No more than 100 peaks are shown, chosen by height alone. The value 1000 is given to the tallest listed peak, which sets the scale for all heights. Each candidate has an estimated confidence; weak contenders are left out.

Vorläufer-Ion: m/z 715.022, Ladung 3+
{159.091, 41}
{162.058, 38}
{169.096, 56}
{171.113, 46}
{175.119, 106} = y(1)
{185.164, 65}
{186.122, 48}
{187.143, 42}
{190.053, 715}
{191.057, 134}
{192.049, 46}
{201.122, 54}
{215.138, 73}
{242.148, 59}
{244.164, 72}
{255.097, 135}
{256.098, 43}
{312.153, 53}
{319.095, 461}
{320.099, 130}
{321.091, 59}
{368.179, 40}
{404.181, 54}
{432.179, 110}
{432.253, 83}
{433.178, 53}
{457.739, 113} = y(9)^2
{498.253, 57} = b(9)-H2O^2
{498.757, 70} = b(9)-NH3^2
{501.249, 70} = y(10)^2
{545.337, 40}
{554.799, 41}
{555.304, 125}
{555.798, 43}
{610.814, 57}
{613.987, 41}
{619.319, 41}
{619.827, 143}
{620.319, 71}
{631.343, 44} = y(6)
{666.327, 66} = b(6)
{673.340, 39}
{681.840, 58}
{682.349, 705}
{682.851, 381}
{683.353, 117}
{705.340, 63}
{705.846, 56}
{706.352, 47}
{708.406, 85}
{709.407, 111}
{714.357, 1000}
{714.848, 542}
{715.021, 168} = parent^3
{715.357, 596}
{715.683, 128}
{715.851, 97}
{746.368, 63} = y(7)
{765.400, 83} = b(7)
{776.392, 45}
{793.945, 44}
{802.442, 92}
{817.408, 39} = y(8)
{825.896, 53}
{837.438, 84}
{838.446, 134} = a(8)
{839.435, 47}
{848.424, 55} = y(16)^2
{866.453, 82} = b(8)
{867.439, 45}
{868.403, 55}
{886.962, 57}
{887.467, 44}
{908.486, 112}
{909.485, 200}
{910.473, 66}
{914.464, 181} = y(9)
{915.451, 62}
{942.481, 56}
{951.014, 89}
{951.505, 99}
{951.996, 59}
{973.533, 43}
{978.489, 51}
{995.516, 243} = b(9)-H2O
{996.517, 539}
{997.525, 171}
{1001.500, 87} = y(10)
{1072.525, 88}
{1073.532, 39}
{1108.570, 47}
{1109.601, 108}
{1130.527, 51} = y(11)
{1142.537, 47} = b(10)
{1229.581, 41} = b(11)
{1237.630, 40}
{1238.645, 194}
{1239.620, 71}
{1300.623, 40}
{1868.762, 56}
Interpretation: SRGFAFVTFESPADAKDAAR
Reliability: almost certain, 99%
Other candidates: none found
Mods: none
Chemical formula: C95H143N27O30
Calculated monoisotopic mass: 2142.0494 Da
Explained intensity: 15%
Neutral mass: 2142.044 Da
Stretches of unproven order: S1-F4, A5-F6, A15-A19

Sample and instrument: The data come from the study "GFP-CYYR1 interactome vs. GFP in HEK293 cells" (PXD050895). Source organism: Homo sapiens. The enzyme used for digestion was trypsin. Instrument and fragmentation method: Q Exactive HF-X, HCD.